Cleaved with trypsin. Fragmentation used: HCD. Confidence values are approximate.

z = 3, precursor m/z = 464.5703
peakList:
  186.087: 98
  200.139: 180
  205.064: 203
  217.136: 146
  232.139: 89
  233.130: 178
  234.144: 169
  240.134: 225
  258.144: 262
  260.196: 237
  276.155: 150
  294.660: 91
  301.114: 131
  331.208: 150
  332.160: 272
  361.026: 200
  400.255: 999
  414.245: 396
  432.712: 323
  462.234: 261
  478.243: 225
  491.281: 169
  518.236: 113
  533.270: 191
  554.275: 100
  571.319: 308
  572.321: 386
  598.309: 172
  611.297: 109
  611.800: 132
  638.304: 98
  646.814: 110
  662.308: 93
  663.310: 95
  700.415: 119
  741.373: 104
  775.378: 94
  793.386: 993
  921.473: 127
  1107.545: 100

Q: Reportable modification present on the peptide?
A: The answer is no.

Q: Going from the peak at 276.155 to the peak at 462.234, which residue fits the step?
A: The two peaks differ by 186.079; this matches tryptophan (W), residue mass 186.079.

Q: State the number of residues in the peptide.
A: 12 residues in total.

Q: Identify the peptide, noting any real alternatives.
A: VANGEKPYAWEK, 99%

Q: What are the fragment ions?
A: y(2) 276.155, y(3) 462.234, y(4) 533.270, y(6) 793.386, y(7) 921.473, y(9) 1107.545, y(9)++ 554.275, y(10)++ 611.297, y(11)++ 646.814, y(2)-H2O 258.144, y(6)-H2O 775.378, y(11)-NH3++ 638.304, internal-NGE 301.114, internal-PYA 332.160, internal-PYAW 518.236, y(10)++ M+1 611.800